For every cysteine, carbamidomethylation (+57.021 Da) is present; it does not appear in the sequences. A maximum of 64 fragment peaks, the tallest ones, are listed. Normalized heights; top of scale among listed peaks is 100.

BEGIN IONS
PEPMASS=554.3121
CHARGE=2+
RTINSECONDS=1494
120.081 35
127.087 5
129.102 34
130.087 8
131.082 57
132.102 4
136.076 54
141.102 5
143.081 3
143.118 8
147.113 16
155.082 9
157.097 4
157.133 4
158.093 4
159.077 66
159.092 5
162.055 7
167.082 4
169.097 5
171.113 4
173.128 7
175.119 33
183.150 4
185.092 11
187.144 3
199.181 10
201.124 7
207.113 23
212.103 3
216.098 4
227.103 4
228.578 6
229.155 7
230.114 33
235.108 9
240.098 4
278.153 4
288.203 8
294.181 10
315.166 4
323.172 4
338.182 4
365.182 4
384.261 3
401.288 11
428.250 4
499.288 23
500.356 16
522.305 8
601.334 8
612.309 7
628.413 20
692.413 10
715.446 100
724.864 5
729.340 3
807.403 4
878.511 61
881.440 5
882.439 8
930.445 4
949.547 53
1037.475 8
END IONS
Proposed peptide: SAAYSQVLLR - 99%
Modifications: none
Chemical formula: C49H82N14O15
Monoisotopic mass: 1106.6084 Da
Precursor error: +1.1 ppm
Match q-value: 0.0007
Organism: Homo sapiens
Measured neutral mass: 1106.610 Da
Residues whose order the peaks leave open: S1-A2
Assigned peaks:
175.119  y1
288.203  y2
401.288  y3
500.356  y4
628.413  y5
715.446  y6
878.511  y7
949.547  y8
159.077  b2
230.114  b3
158.093  y1-NH3
384.261  y3-NH3
212.103  b3-H2O
131.082  a2
143.081  internal-AA
207.113  internal-AY-CO
216.098  internal-SQ
235.108  internal-AY
315.166  internal-SQV
428.250  internal-SQVL
136.076  Imm-Y

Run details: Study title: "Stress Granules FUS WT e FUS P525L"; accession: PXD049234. The origin of the sample is Homo sapiens. Experimental condition: material: stress granule immunoprecipitate; genotype: FUS P525L; treatment: anti-GFP pull-down (GFP-G3BP1); stress: sodium arsenite 0.5 mM. The enzyme used for digestion was trypsin. Measured on Orbitrap Exploris 480 (HCD).